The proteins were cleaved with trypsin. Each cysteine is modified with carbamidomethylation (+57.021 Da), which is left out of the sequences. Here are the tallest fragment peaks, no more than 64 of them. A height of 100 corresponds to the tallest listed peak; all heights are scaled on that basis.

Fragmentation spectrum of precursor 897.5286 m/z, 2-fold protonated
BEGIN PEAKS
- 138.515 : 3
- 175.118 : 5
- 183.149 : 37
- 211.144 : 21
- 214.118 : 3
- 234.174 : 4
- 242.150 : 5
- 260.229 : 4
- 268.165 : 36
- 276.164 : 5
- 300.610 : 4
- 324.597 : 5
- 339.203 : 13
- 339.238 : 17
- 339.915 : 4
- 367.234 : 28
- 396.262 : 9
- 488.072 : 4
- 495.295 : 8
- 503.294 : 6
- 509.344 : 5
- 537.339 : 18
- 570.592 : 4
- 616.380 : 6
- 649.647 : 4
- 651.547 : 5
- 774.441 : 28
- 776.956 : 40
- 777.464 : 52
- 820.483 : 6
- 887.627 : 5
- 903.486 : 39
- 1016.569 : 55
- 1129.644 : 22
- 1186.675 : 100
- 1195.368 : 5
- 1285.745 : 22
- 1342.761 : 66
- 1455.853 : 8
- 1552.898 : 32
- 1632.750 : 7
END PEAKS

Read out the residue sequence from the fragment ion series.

At charge 2+, a precursor m/z of 897.5286 gives a neutral mass of 1793.043 Da.

Starting from water plus a proton (19.018), the y series reads from the C-terminus:
y1 175.118: +156.100 = R
y2 276.164: +101.046 = T
y4 503.294: +227.130 = a gap consistent with A + R, or L/I + N, or Q + V
y5 616.380: +113.086 = L/I
y7 774.441: +158.061 = a gap consistent with A + S, or G + T
y8 903.486: +129.045 = E
y9 1016.569: +113.083 = L/I
y10 1129.644: +113.075 = L/I
y11 1186.675: +57.031 = G
y12 1285.745: +99.070 = V
y13 1342.761: +57.016 = G
y14 1455.853: +113.092 = L/I
y15 1552.898: +97.045 = P
MH+ - last y ion: 241.15 = a gap consistent with L/I + Q

b ions, from the N-terminus, starting at a proton (1.007):
b ion 242.150: +241.143 = a gap consistent with L/I + Q
b ion 339.203: +97.053 = P

Partial sequence: {241.143}PLGVGLLE{158.061}L{227.130}TR. Mass does not tell L from I, so L stands for either.

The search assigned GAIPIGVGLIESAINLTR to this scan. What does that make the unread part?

- GAI: calculated 241.143, observed 241.143
- SA: calculated 158.069, observed 158.061
- NL: calculated 227.127, observed 227.130
Whole peptide: calculated 1793.041 Da, measured 1793.043.

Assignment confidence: near certain
Peak assignments: 1186.675 y(11) | 1342.761 y(13) | 1016.569 y(9) | 777.464 y(15)(2+) isotope | 776.956 y(15)(2+) | 903.486 y(8) | 183.149 internal IP-28 | 268.165 internal PIG | 1552.898 y(15) | 367.234 internal PIGV | 774.441 y(7) | 1129.644 y(10) | 1285.745 y(12) | 211.144 internal IP | 537.339 internal PIGVGL | 339.203 b(4) | 1455.853 y(14) | 616.380 y(5) | 503.294 y(4) | 175.118 y(1) | 276.164 y(2) | 242.150 b(3) | 214.118 internal GVG